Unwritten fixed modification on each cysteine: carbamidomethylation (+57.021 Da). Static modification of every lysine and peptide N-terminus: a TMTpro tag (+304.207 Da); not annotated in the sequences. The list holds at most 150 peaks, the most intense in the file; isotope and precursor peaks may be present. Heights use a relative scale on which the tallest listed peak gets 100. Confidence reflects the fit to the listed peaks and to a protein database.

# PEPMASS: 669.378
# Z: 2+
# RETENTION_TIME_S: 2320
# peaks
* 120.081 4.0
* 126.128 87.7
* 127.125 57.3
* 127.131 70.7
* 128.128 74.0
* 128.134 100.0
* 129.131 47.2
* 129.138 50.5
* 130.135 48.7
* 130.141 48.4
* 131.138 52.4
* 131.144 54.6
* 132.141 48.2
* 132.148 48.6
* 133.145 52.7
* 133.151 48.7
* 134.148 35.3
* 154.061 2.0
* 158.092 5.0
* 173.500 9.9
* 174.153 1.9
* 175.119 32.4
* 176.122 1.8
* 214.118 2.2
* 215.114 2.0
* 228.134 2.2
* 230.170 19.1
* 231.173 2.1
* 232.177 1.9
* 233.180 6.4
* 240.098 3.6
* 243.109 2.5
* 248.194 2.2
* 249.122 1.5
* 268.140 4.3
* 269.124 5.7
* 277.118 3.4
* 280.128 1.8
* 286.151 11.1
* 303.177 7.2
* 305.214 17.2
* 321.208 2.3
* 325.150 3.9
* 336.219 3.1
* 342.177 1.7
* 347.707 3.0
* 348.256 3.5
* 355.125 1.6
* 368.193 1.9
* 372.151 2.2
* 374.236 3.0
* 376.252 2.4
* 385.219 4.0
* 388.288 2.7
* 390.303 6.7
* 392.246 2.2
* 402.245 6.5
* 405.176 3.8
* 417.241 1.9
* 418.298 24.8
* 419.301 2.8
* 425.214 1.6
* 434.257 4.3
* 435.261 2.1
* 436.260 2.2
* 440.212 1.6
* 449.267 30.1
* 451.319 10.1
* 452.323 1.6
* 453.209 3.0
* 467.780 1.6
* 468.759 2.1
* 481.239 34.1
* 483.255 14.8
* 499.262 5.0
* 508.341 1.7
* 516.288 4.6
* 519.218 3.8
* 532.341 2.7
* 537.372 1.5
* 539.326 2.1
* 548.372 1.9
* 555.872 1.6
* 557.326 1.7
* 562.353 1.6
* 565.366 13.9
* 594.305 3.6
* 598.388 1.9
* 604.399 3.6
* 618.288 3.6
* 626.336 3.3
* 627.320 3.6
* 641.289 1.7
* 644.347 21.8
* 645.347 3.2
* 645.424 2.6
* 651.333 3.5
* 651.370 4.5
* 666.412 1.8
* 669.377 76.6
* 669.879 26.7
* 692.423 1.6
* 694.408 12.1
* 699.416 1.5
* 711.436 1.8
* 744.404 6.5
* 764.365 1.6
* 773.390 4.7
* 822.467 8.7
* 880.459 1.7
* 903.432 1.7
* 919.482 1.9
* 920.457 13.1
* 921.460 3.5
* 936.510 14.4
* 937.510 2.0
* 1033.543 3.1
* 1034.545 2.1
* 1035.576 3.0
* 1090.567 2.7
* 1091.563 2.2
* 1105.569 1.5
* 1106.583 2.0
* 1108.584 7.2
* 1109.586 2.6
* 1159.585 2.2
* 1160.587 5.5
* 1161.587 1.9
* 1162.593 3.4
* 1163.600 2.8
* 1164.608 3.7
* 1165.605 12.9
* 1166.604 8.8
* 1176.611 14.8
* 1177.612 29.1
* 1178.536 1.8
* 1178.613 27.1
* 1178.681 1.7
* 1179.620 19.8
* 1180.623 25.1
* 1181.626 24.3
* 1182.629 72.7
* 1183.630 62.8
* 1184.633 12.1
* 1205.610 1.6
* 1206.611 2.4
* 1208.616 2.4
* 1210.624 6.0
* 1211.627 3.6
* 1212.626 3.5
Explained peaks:
120.081	immonium F
126.128	reporter ion
127.125	reporter ion
127.131	reporter ion
128.128	reporter ion
128.134	reporter ion
129.131	reporter ion
129.138	reporter ion
130.135	reporter ion
130.141	reporter ion
131.138	reporter ion
131.144	reporter ion
132.141	reporter ion
132.148	reporter ion
133.145	reporter ion
133.151	reporter ion
134.148	reporter ion
158.092	y1-NH3
175.119	y1
176.122	y1 iso1
286.151	y2-NH3
303.177	y2
305.214	tag ion
342.177	internal QNV
372.151	internal EQN
385.219	y3-NH3
390.303	a1
402.245	y3
405.176	internal FEQ
418.298	b1
419.301	b1 iso1
499.262	y4-NH3
516.288	y4
519.218	internal FEQN
537.372	a2
565.366	b2
627.320	y5-NH3
644.347	y5
645.347	y5 iso1
666.412	a3
669.377	p++
669.879	p++ iso1
694.408	b3
773.390	y6
822.467	b4
903.432	y7-NH3
919.482	b5-NH3
920.457	y7
921.460	y7 iso1
936.510	b5
937.510	b5 iso1
1035.576	b6
Candidate: LFEQNVQR
Estimated confidence: confident
Other possibilities: -
Modifications: only the fixed ones | Formula: C53[13C]7H97N15[15N]2O17 | Theoretical neutral mass: 1336.7424 Da | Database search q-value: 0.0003 | Order taken from the database: none

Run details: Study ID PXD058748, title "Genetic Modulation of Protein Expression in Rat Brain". The sample was prepared from Rattus norvegicus. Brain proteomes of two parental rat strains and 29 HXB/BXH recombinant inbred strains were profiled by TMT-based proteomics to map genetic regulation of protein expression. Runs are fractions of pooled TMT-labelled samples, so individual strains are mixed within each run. Recorded for this sample: material: whole brain. The protease used was trypsin. The instrument in this experiment was Orbitrap Fusion; ions were fragmented by HCD.